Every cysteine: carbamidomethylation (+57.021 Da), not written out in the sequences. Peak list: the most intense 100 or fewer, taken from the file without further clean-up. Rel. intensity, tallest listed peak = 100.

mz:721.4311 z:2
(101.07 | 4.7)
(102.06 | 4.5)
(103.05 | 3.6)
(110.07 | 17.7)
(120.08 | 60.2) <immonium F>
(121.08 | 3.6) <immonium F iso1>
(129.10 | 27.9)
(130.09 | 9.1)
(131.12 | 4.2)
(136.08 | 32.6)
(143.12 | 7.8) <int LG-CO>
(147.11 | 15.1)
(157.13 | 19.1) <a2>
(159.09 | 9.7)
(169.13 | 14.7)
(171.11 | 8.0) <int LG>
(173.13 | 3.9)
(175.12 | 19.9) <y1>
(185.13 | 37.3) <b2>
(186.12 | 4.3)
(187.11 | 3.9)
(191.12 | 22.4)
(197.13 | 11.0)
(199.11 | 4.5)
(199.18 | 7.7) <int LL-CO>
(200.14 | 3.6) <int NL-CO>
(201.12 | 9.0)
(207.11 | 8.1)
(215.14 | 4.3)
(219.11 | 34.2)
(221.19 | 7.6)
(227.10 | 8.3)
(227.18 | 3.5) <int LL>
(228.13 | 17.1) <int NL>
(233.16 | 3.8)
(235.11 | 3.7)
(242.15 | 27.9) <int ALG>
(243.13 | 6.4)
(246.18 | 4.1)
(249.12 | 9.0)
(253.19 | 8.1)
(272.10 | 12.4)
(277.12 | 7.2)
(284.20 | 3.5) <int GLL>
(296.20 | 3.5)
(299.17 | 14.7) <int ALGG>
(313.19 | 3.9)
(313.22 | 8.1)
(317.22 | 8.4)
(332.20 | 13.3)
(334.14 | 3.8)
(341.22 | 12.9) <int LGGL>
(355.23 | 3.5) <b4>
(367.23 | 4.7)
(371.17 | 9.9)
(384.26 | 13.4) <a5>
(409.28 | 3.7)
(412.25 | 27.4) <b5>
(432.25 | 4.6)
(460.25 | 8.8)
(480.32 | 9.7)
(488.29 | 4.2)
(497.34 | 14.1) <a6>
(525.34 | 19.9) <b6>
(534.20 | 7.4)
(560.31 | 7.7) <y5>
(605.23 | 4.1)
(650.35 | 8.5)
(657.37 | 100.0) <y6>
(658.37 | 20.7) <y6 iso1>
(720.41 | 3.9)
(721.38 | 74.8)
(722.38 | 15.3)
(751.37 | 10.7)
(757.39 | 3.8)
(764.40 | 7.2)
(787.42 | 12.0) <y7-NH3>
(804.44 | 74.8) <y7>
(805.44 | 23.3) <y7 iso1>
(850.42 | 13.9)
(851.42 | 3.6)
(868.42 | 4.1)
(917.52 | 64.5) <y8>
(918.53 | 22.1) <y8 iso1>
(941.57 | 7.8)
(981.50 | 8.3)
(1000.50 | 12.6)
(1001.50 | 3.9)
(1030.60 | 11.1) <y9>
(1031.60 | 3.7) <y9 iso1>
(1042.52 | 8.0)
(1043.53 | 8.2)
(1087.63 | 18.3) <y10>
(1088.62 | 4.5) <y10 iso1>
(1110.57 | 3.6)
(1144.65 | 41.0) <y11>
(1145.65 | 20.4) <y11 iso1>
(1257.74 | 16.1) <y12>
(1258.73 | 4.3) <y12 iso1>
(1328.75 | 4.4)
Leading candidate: IALGGLLFPASNLR (confident)
Modified residues: none
Monoisotopic mass: 1440.8453 Da
Intensity explained: 55%
Cleavages seen: 9 of 13
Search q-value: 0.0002
From protein: Sex hormone-binding globulin (SHBG, P04278)
Neutral mass: 1440.848 Da
Order not shown by the fragments: I1-A2, A10-L13

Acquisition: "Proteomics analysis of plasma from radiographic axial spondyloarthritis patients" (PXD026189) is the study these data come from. Source organism: Homo sapiens. Experimental condition: material: depleted plasma; treatment: adalimumab; clinical group: axial spondyloarthritis, non-responder. Peptides were produced with trypsin as the protease. Tandem mass spectra were obtained on Q Exactive HF.